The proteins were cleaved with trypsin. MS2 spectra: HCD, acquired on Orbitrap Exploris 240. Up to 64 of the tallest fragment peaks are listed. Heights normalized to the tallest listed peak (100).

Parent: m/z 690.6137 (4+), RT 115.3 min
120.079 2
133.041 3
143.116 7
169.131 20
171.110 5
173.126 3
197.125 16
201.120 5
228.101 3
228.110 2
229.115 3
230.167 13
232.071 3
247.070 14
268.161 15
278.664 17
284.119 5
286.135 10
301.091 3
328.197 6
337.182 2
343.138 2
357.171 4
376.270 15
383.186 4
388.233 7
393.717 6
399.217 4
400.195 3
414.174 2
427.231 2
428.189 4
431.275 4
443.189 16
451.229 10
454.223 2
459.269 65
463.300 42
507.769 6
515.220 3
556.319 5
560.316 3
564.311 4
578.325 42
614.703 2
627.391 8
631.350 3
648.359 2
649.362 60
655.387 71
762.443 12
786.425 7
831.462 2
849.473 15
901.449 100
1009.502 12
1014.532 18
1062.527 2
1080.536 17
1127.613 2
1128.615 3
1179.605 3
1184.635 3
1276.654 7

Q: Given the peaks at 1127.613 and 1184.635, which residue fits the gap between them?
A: Delta = 57.022; match: glycine (G) (residue mass 57.021).

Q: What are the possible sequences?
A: (tmt)-SAAPVMDLLGLDAPVAC(cam)SIAN(deam)SK(tmt) - high

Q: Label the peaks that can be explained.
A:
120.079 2 ?
133.041 3 immonium C(cam)
143.116 7 internal LG-CO
169.131 20 internal PV-CO
171.110 5 internal LG
173.126 3 internal SI-CO
197.125 16 internal PV
201.120 5 internal SI
228.101 3 ?
228.110 2 ?
229.115 3 internal DL
230.167 13 cleaved tag
232.071 3 internal AC(cam)
247.070 14 internal MD
268.161 15 internal APV
278.664 17 ?
284.119 5 internal DAP
286.135 10 internal GLD
301.091 3 ?
328.197 6 ?
337.182 2 ?
343.138 2 ?
357.171 4 internal GLDA
376.270 15 y1
383.186 4 internal DAPV
388.233 7 b2
393.717 6 ?
399.217 4 internal DLLG
400.195 3 ?
414.174 2 ?
427.231 2 ?
428.189 4 internal PVAC(cam)
431.275 4 a3
443.189 16 internal PVMD
451.229 10 ?
454.223 2 ?
459.269 65 b3
463.300 42 y2
507.769 6 ?
515.220 3 internal PVAC(cam)S
556.319 5 b4
560.316 3 y3-H2O
564.311 4 ?
578.325 42 y3
614.703 2 ?
627.391 8 a5
631.350 3 y4-H2O
648.359 2 ?
649.362 60 y4
655.387 71 b5
762.443 12 y5
786.425 7 b6
831.462 2 y6-H2O
849.473 15 y6
901.449 100 b7
1009.502 12 y7
1014.532 18 b8
1062.527 2 y8-H2O
1080.536 17 y8
1127.613 2 b9
1128.615 3 b9 M+1
1179.605 3 y9
1184.635 3 b10
1276.654 7 y10

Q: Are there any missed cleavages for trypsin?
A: No site was missed.